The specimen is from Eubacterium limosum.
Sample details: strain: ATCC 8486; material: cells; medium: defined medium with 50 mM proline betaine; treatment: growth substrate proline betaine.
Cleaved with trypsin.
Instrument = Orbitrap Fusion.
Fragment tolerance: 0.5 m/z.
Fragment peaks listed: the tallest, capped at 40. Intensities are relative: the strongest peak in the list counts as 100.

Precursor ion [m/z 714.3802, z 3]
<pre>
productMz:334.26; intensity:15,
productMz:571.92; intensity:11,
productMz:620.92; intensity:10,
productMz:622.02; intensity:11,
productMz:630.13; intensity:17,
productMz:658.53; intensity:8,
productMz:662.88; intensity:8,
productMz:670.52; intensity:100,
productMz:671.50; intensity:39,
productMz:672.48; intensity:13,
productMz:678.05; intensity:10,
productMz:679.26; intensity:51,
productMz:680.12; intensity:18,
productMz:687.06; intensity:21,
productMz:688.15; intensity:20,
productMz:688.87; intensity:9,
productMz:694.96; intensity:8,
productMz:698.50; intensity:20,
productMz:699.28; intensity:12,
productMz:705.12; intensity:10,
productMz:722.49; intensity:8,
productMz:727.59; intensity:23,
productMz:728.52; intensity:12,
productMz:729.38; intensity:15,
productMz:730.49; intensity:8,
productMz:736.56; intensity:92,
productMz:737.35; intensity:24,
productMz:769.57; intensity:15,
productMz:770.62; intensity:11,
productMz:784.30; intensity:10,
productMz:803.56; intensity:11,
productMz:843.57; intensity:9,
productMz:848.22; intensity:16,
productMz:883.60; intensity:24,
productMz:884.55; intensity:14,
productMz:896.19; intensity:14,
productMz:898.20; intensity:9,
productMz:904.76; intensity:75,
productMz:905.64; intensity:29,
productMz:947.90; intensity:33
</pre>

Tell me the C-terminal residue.
It is lysine (K).

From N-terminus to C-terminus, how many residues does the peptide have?
18 amino acid residues.

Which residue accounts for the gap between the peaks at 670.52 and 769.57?
The residue mass of valine (V) is 99.07, which matches the gap of 99.05.

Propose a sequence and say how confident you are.
FWLQTHADVC(cam)NVPIIVTK
Conf.: confident, 99%
Other candidates: none close

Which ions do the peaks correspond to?
mz,ion
334.26,b2+
571.92,y10++
630.13,b10++
658.53,b5-H2O+
670.52,y6+
671.50,y6+ isotope
678.05,b11-H2O++
687.06,b11++
727.59,b12-H2O++
736.56,b12++
769.57,y7+
848.22,y15++
883.60,y8+
898.20,b15++
904.76,y16++
947.90,b16++

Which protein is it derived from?
FGGY-family carbohydrate kinase (PTZ04_09380, A0ABT5USJ1), residues 424 to 441 (other genes whose proteins hold it: 2).

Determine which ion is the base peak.
The signal at m/z 670.52 is annotated y6+: the last 6 residues (PIIVTK), charge 1+.

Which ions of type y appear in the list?
y6, y7, y8, y10, y15 and y16.

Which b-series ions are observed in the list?
b2, b10, b11, b12, b15 and b16.